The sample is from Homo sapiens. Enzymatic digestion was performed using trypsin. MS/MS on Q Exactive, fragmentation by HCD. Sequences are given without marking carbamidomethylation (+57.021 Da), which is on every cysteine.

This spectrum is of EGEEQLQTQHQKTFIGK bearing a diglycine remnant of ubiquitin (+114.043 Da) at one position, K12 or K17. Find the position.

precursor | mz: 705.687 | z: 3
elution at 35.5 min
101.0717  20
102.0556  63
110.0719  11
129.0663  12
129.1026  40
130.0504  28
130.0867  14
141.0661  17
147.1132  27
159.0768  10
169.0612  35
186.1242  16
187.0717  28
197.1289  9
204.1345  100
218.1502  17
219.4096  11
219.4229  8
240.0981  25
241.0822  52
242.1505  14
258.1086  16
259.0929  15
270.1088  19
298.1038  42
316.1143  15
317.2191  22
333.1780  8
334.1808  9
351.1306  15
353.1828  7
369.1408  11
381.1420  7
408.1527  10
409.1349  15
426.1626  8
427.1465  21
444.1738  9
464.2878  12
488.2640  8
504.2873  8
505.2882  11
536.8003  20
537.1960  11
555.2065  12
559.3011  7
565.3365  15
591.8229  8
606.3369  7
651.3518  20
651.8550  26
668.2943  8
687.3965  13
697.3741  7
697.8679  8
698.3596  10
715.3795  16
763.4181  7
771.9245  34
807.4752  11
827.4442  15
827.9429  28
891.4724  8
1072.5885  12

The modification resides on K12; written in full, EGEEQLQTQHQK[+114.0429]TFIGK. K12 fits y1 at 147.1132, y2 at 204.1345 and y3 at 317.2191; the alternative, K17, fails to.

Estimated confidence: secure
Peaks accounted for:
147.1132 y1 +K
204.1345 y2 +G
317.2191 y3 +I
464.2878 y4 +F
565.3365 y5 +T
807.4752 y6 +K[+114.0429]
1072.5885 y8 +HQ
536.8003 y8(2+)
651.3518 y10(2+) +TQ
715.3795 y11(2+) +Q
771.9245 y12(2+) +L
187.0717 b2 +EG
316.1143 b3 +E
129.1026 y1-H2O
130.0867 y1-NH3
186.1242 y2-H2O
591.8229 y9-H2O(2+)
763.4181 y12-NH3(2+)
827.4442 y13-NH3(2+)
891.4724 y14-H2O(2+)
169.0612 b2-H2O
298.1038 b3-H2O
427.1465 b4-H2O
555.2065 b5-H2O
668.2943 b6-H2O
102.0556 a1
159.0768 a2
240.0981 internal EQ-H2O
241.0822 internal EE-H2O
242.1505 internal QL
258.1086 internal EQ
259.0929 internal EE
444.1738 internal GEEQ
101.0717 immonium Q
110.0719 immonium H
651.8550 y10(2+) 13C
827.9429 y13-NH3(2+) 13C